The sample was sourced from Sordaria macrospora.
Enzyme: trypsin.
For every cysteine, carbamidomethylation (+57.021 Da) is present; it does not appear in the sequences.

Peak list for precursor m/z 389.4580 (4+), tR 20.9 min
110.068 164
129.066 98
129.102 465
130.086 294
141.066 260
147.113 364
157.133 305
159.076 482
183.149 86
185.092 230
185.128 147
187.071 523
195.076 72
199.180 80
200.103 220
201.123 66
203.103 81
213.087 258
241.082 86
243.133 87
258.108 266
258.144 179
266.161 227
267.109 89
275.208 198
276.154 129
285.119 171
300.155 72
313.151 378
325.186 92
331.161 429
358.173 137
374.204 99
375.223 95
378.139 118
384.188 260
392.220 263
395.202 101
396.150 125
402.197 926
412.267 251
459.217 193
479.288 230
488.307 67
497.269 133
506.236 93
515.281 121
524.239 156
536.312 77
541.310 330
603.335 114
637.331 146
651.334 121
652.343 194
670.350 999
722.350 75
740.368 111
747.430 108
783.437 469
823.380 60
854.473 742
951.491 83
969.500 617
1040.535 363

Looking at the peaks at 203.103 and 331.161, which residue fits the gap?
The residue matching the gap of 128.058 is glutamine (Q), residue mass 128.059.

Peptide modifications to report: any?
Negative.

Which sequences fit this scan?
TTQALADALEEHKK
Estimated confidence: high

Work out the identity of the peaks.
| m/z | ion |
|---|---|
| 670.350 | y5 |
| 402.197 | b4 |
| 854.473 | y7 |
| 969.500 | y8 |
| 187.071 | int AD |
| 159.076 | int AD-CO |
| 783.437 | y6 |
| 129.102 | y1-H2O |
| 331.161 | b3 |
| 313.151 | b3-H2O |
| 147.113 | y1 |
| 1040.535 | y9 |
| 541.310 | y4 |
| 157.133 | int AL-CO |
| 130.086 | y1-NH3 |
| 258.108 | int ADA |
| 392.220 | y6++ |
| 384.188 | b4-H2O |
| 412.267 | y3 |
| 185.092 | b2-H2O |
| 266.161 | int HK |
| 200.103 | int QA |
| 275.208 | y2 |
| 652.343 | y5-H2O |
| 185.128 | int AL |
| 497.269 | b5-H2O |
| 396.150 | int EEH |
| 515.281 | b5 |
| 378.139 | int EEH-H2O |
| 395.202 | int EHK |
| 374.204 | a4 |
| 267.109 | int EH |
| 243.133 | int LE |
| 951.491 | y8-H2O |
| 203.103 | b2 |
| 300.155 | int LAD |
Likely also present: KASHTAGSLPDLVEK, charge 4, m/z 388.96; its peaks: y2 276.154, y3 375.223, y4 488.307, y5 603.335, b8 740.368